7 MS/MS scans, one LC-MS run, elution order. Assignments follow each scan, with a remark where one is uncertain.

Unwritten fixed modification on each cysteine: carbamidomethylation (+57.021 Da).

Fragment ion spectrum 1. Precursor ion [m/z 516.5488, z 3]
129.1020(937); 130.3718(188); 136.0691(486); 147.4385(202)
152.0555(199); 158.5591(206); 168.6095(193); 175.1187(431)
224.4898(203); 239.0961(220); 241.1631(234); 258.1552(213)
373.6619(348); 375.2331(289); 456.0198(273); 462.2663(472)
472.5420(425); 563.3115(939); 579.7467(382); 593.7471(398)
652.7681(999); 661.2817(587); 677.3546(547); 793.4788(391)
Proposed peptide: KYS[Phospho]CDHNTSLSR
Match confidence: 99%
Precursor mass error: +0.7 ppm
Explained intensity: 37%
Order taken from the database: K1-H6, L10-S11
Assignments:
y1 175.1187
y3 375.2331
y4 462.2663
y5 563.3115
y10-H3PO4(2+) 579.7467
y11-H3PO4(2+) 661.2817
y6 677.3546

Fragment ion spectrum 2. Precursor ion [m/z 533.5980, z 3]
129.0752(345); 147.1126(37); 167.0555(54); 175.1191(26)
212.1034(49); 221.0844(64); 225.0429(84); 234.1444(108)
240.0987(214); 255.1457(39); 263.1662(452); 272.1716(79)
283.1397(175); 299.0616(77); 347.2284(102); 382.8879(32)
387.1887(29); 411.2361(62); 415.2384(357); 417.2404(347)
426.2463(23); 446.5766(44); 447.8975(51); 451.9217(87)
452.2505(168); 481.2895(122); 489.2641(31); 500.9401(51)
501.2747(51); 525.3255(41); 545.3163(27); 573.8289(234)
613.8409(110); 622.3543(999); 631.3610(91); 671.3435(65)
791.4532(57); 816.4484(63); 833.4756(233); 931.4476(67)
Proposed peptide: [Acetyl]-SQPGQKPAAS[Phospho]PRPR
Match confidence: 99%
Precursor mass error: -0.3 ppm
Explained intensity: 62%
Order taken from the database: S1-Q2, P3-K6, P7-S10, P11-R12
Assignments:
y1 175.1191
b2-H2O 240.0987
y2-NH3 255.1457
y4(2+) 263.1662
y2 272.1716
internal-QPG 283.1397
internal-PGQK 411.2361
y8-H3PO4(2+) 417.2404
y12(3+) 447.8975
y9-H3PO4(2+) 481.2895
precursor-H3PO4(3+) 500.9401
precursor-H3PO4(3+)+i 501.2747
y4 525.3255
y10-H3PO4(2+) 545.3163
y11-H3PO4(2+) 573.8289
y12-H3PO4(2+) 622.3543
y12(2+) 671.3435
y8-H3PO4 833.4756
y8 931.4476

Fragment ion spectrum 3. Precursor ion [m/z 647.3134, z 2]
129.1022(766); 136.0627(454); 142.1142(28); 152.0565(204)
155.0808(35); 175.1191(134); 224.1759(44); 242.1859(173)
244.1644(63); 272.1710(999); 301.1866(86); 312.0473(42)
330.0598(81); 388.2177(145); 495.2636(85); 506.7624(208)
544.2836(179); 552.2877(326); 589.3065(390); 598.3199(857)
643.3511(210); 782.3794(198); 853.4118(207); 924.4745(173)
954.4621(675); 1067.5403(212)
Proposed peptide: KLTATEGPGS[Phospho]PR
Match confidence: 99%
Precursor mass error: -0.3 ppm
Explained intensity: 59%
Order taken from the database: K1-L2, T3-S10
Assignments:
internal-GP 155.0808
y1 175.1191
b2-H2O 224.1759
b2 242.1859
y2 272.1710
y5-H3PO4 495.2636
y6-H3PO4 552.2877
precursor-H3PO4(2+) 598.3199
y8-H3PO4 782.3794
y9-H3PO4 853.4118
b10-H3PO4 924.4745
y10-H3PO4 954.4621
y11-H3PO4 1067.5403

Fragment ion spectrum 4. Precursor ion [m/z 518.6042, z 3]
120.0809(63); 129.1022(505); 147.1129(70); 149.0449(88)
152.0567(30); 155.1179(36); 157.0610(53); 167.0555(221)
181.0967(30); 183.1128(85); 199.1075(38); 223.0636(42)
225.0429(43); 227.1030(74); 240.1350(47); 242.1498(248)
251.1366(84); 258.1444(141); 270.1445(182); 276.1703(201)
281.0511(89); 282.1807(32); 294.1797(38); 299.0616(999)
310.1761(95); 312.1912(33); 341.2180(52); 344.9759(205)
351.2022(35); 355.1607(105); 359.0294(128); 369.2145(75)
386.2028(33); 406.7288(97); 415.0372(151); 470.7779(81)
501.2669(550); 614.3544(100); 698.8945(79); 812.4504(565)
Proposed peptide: SS[Phospho]LVFKPTLPEQK
Match confidence: 65%
Close rivals: S[Phospho]SLVFKPTLPEQK, probability 35%
Assignments (first sequence):
F immonium 120.0809
y1-H2O 129.1022
y1 147.1129
b2-H3PO4 157.0610
y4(2+) 251.1366
y2-NH3 258.1444
b3-H3PO4 270.1445
internal-PTL-H2O 294.1797
internal-PTL 312.1912
internal-PEQ 355.1607
b4-H3PO4 369.2145
y3-H2O 386.2028
y7(2+) 406.7288
y8(2+) 470.7779
y4 501.2669
y5 614.3544
y7 812.4504

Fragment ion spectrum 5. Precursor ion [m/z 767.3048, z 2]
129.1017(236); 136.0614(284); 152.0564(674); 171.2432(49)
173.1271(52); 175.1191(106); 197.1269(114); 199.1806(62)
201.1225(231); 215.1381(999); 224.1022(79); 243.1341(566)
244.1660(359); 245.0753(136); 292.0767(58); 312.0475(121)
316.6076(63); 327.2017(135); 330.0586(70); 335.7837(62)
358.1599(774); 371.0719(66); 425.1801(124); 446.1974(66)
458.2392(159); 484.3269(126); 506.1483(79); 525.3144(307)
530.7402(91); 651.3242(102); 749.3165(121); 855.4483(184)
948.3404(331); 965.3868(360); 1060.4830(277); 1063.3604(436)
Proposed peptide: LEDLDTCMMT[Phospho]PK
Match confidence: 99%
Precursor mass error: -0.8 ppm
Explained intensity: 59%
Order taken from the database: L1-E2, T6-M9, P11-K12
Assignments:
y1-H2O 129.1017
a2 215.1381
b2 243.1341
y2 244.1660
internal-ED 245.0753
internal-CM 292.0767
y3-H3PO4 327.2017
b3 358.1599
y3 425.1801
y4-H3PO4 458.2392
y6-H3PO4 749.3165
y7 948.3404
y8-H3PO4 965.3868
y8 1063.3604

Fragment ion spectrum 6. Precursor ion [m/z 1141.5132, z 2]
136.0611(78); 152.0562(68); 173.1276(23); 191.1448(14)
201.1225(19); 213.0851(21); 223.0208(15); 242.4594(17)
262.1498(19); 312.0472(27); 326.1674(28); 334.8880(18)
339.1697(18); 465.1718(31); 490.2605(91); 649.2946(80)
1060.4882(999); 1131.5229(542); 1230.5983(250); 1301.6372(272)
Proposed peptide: SISSS[Phospho]NPDLAVAPGSVDDEVSR
Match confidence: 35%
Close rivals: SIS[Phospho]SSNPDLAVAPGSVDDEVSR, probability 25%; SISS[Phospho]SNPDLAVAPGSVDDEVSR, probability 25%
Assignments (first sequence):
a2 173.1276
b2 201.1225
internal-PD 213.0851
y2 262.1498
internal-PDL 326.1674
y4 490.2605
y10 1060.4882
y11 1131.5229
y12 1230.5983
y13 1301.6372

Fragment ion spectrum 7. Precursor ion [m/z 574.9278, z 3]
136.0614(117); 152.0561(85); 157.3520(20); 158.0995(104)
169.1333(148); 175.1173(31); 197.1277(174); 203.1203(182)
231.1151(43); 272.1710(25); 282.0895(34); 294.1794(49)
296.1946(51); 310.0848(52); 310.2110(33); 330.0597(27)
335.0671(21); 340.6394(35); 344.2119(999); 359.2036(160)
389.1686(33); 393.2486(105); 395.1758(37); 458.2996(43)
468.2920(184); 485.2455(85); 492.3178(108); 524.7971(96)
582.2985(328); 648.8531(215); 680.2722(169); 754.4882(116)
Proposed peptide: MVPPVVVGS[Phospho]PPGS[Phospho]PSR
Match confidence: 90%
Precursor mass error: +0.2 ppm
Explained intensity: 35%
Order taken from the database: M1-V2, P3-S9, P11-S13, P14-S15
Assignments:
y1 175.1173
a2 203.1203
b2 231.1151
internal-VPP 294.1794
internal-PVV 296.1946
y6(2+) 340.6394
y3 359.2036
y7(2+) 389.1686
internal-VPPV 393.2486
y5-H3PO4 485.2455
internal-PPVVV 492.3178
y6-H3PO4 582.2985
y6 680.2722

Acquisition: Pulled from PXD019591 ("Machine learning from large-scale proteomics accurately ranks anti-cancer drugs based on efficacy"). Material from Homo sapiens was analysed. The sample: material: cancer cell line. For digestion, trypsin was used. The mass spectrometer was Q Exactive Plus.